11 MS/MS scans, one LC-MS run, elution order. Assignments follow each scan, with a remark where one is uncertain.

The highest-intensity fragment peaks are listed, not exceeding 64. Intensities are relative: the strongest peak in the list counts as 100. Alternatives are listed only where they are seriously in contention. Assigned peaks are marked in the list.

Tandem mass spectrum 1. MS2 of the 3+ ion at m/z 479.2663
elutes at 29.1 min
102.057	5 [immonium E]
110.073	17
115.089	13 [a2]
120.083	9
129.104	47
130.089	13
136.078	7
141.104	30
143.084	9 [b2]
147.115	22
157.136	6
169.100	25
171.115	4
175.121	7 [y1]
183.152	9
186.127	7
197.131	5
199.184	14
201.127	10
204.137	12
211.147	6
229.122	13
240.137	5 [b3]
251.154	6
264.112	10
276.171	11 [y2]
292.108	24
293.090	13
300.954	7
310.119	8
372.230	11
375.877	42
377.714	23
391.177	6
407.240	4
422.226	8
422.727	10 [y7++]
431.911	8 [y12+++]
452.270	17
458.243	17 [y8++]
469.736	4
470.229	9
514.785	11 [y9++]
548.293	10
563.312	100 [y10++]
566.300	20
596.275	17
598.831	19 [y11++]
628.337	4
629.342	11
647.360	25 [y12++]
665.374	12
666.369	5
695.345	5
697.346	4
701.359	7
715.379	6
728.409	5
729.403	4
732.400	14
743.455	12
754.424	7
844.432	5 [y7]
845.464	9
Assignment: AAPAPIAPGERETR
Estimated confidence: 99%
Alternatives: none
Cleavages seen: 8 of 13; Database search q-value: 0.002

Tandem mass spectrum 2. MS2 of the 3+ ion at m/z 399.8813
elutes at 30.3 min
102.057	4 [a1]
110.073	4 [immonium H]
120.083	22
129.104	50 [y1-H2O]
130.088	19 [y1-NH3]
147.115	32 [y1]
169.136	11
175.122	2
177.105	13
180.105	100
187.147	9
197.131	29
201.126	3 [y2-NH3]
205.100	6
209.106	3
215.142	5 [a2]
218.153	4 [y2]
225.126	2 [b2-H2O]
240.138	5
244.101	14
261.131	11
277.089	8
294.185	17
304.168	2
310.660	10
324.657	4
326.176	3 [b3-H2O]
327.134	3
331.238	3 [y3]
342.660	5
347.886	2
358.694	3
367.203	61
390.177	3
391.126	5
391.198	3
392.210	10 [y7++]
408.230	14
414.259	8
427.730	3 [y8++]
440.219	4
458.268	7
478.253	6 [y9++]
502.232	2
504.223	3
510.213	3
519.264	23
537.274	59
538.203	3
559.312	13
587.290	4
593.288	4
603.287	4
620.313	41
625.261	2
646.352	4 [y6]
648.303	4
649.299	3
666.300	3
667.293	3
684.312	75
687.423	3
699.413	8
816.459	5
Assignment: ELTAHEADIAK
Estimated confidence: 90%
Alternatives: none
Cleavages seen: 7 of 10; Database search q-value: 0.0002

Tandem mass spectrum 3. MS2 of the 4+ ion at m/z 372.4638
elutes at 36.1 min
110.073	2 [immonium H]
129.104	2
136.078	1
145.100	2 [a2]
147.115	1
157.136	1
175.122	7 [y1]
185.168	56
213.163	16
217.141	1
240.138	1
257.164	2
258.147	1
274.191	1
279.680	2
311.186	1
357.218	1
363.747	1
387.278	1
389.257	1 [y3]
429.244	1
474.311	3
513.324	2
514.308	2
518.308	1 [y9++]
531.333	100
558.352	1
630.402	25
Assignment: TAAAHPIHDALTLR
Estimated confidence: 60%
Alternatives: none

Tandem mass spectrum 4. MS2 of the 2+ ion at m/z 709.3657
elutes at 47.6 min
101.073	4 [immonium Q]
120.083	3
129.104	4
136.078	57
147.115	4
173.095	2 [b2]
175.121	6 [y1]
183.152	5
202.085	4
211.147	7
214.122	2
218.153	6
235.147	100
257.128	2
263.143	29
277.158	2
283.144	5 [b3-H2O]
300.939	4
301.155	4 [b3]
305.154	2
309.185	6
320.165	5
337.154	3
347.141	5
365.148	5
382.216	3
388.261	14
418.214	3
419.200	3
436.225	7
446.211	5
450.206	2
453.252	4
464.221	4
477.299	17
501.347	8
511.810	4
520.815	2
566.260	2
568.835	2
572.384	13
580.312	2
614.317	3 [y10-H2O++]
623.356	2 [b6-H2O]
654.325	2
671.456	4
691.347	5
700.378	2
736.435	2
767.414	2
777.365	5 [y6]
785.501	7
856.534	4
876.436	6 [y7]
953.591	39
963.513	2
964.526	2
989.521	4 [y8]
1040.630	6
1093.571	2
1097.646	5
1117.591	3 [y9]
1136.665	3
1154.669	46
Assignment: TAQQLVNEMVER
Estimated confidence: 90%
Alternatives: none
Cleavages seen: 6 of 11; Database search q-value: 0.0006
Further peaks fit a co-eluting peptide: YVGGSPANVAIGLAK (2+), giving 147.115 is y1, 218.153 is y2, 263.143 is b2, 320.165 is b3, 388.261 is y4, 464.221 is b5, 501.347 is y5, 572.384 is y6, 671.456 is y7, 785.501 is y8, 856.534 is y9, 953.591 is y10, 1040.630 is y11, 1097.646 is y12, 1154.669 is y13

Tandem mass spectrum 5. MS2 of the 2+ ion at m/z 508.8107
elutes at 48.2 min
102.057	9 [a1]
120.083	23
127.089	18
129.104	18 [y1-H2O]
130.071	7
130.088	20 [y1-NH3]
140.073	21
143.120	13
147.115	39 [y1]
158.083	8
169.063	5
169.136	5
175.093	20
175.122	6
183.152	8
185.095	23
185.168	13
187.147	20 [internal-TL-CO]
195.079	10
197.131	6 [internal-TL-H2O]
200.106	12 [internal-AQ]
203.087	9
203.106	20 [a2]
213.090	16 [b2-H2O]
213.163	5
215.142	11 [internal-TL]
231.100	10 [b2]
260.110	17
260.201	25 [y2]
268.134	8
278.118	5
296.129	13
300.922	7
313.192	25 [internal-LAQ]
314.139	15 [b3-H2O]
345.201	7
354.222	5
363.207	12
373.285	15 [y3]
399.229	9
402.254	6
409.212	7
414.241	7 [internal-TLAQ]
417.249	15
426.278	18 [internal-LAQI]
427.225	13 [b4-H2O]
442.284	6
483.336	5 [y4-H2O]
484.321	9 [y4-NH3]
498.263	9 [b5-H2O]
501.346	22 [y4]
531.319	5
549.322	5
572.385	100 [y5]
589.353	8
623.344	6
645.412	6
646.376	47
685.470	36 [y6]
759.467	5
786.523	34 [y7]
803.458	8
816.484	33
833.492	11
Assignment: ETTLAQIIK
Estimated confidence: 99%
Alternatives: none
Cleavages seen: 7 of 8; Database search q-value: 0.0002

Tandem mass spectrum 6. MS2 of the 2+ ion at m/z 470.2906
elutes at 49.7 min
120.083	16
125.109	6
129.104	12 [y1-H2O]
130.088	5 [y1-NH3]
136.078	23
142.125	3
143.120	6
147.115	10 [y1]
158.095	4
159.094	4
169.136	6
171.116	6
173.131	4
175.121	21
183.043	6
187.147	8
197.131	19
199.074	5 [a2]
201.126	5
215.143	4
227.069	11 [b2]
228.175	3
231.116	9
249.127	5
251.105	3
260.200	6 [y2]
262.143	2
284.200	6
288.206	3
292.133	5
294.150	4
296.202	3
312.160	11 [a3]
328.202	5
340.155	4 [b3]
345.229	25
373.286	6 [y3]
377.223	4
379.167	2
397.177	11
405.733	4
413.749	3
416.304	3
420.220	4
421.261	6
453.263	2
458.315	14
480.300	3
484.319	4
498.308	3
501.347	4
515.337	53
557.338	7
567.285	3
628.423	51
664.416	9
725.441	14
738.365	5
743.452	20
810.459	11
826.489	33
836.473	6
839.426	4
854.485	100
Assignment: (-17.03)-QDLARLLK
Estimated confidence: 90%
Alternatives: none
Cleavages seen: 5 of 7; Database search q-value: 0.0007

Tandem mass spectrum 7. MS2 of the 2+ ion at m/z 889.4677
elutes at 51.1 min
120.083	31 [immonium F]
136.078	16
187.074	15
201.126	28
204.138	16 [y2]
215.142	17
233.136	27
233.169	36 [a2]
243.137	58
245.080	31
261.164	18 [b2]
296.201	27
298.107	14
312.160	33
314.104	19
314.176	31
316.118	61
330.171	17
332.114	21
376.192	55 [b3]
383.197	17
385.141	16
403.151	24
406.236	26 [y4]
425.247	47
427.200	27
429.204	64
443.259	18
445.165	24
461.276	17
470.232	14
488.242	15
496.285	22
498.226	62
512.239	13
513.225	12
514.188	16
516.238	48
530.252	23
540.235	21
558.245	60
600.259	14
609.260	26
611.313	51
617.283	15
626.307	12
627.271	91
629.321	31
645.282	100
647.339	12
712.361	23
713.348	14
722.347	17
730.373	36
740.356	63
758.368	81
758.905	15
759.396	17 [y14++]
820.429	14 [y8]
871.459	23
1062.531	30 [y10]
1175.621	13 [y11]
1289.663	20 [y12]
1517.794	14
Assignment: FIDINLNQNSNVTTGK
Estimated confidence: 90%
Alternatives: none
Cleavages seen: 8 of 15; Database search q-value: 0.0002

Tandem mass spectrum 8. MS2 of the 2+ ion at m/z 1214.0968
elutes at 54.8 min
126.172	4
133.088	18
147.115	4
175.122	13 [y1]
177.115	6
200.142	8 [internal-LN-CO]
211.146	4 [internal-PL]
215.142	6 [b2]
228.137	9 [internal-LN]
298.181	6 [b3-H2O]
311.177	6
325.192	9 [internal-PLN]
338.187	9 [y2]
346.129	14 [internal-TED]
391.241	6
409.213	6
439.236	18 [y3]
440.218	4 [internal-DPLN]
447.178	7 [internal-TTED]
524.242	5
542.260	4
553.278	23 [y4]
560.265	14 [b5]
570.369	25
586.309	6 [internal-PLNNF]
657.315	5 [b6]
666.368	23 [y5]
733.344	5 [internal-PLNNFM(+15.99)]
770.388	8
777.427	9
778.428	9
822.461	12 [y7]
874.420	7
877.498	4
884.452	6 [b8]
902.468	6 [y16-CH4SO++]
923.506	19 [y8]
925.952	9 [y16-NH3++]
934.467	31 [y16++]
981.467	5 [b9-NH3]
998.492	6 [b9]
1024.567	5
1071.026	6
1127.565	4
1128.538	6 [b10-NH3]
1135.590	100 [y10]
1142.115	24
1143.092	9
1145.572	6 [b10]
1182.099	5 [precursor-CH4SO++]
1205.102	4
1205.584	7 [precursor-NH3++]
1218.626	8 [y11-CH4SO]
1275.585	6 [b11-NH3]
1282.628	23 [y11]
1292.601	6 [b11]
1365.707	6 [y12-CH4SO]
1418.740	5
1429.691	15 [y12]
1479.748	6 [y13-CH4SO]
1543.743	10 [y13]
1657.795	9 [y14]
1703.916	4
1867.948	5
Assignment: ITTEDPLNNFM(+15.99)PDTGVINTYR
Estimated confidence: 99%
Alternatives: none
Cleavages seen: 15 of 20; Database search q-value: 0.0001

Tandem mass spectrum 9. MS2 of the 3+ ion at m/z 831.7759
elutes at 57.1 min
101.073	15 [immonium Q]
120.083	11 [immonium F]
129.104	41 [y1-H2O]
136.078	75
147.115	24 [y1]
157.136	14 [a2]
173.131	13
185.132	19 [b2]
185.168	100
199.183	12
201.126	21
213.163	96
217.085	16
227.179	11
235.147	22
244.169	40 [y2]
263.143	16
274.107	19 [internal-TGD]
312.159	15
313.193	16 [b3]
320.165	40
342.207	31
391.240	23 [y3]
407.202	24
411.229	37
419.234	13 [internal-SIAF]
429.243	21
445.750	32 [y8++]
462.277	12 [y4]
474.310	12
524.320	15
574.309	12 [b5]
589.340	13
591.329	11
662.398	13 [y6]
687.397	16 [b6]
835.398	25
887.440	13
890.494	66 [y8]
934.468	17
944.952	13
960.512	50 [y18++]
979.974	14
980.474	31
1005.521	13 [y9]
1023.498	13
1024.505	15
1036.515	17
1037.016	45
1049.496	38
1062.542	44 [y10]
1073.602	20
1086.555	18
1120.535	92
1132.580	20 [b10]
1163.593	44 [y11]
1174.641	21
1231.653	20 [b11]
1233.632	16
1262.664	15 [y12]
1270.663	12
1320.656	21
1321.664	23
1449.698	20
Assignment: LAQFNIKDDSVVTGDPMSIAFPK
Estimated confidence: 99%
Alternatives: none
Cleavages seen: 15 of 22; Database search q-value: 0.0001
Further peaks fit a co-eluting peptide: VLEM(+15.99)TIEELDLSVR (2+), giving 213.163 is b2, 342.207 is b3, 474.310 is y4, 589.340 is y5, 1073.602 is y9

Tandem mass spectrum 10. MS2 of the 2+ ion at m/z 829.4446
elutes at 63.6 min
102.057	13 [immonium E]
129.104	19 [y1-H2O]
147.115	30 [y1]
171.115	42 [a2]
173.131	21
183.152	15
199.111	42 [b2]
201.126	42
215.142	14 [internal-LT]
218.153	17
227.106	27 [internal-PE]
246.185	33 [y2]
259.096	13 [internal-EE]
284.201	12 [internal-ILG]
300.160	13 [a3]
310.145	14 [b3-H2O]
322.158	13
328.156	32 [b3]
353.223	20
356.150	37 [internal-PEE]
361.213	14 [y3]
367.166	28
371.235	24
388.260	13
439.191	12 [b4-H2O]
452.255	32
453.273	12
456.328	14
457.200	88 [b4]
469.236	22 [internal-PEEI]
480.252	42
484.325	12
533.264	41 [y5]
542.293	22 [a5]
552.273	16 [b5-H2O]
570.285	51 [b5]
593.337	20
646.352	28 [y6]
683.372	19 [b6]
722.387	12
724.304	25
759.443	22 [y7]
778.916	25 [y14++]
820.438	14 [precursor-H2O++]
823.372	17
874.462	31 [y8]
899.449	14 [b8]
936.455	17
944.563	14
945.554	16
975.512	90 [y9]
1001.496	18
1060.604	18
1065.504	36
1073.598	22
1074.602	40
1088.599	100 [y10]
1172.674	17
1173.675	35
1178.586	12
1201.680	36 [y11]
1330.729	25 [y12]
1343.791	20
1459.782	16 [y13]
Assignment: TPEEILTDILGDDVK
Estimated confidence: 99%
Alternatives: none
Cleavages seen: 13 of 14; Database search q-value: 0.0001
Further peaks fit a co-eluting peptide: SLLGLVESDQLLAVAK (2+), giving 201.126 is b2, 218.153 is y2, 371.235 is b4, 388.260 is y4, 1073.598 is y10, 1172.674 is y11

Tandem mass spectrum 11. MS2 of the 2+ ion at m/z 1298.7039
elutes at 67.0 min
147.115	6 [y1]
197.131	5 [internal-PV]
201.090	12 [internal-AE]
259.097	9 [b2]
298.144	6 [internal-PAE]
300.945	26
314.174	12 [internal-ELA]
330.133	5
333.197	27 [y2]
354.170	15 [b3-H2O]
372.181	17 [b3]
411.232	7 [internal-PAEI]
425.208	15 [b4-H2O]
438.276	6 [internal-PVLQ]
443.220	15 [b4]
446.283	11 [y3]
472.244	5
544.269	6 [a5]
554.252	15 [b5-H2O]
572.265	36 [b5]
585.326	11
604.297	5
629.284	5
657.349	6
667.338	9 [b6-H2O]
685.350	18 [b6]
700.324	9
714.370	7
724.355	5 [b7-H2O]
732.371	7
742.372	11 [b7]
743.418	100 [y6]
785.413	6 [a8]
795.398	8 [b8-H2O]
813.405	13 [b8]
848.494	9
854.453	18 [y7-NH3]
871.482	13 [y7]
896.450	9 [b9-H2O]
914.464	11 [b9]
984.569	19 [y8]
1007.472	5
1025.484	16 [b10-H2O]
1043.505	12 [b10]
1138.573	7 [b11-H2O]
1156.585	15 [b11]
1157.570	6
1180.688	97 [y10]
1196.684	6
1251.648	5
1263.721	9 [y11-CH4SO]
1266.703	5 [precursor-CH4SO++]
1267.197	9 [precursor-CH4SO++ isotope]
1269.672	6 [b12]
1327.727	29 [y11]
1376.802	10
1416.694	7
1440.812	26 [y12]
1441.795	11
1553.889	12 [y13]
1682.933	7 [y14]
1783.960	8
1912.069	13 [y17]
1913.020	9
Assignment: EELAEIGATEILM(+15.99)PVLQPAEIWK
Estimated confidence: 99%
Alternatives: none
Cleavages seen: 18 of 22; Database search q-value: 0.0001

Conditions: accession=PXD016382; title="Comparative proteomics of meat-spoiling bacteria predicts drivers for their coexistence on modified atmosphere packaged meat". Sample conditions: material: bacterial cells; medium: meat simulation medium; time: exponential growth phase. Enzyme: trypsin. Spectra from Q Exactive HF-X, fragmentation method HCD.